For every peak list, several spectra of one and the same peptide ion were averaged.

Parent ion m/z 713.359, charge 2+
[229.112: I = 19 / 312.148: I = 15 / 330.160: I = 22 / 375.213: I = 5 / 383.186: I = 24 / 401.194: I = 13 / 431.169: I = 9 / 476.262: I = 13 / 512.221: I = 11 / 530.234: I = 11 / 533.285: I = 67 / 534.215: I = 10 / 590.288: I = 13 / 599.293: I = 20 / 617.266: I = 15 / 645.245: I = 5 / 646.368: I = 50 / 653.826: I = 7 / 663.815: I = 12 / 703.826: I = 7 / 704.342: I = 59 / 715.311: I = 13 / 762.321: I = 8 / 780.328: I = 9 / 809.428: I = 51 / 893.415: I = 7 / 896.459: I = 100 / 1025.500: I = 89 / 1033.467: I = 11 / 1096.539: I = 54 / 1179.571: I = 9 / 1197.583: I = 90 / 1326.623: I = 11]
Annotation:
mz,ion
375.213,y3 +VEK
476.262,y4 +T
533.285,y5 +G
646.368,y6 +L
809.428,y7 +Y
896.459,y8 +S
1025.500,y9 +E
1096.539,y10 +A
1197.583,y11 +T
599.293,y11^2+
1326.623,y12 +E
663.815,y12^2+
229.112,b2 +VE
330.160,b3 +T
401.194,b4 +A
530.234,b5 +E
617.266,b6 +S
780.328,b7 +Y
893.415,b8 +L
1179.571,y11-H2O
590.288,y11-H2O^2+
312.148,b3-H2O
383.186,b4-H2O
512.221,b5-H2O
762.321,b7-H2O
1033.467,b10-H2O
704.342,parent-H2O^2+
431.169,internal ETAE
Sequences that fit:
1. VETAESYLGTVEK	0.99
Monoisotopic mass: 1424.7035 Da | Matched intensity: 95% | Backbone bonds with an ion: 10 of 12 | Order not shown by the fragments: V11-K13

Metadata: Sampled organism(s): Zea mays. Fragmentation technique: CID.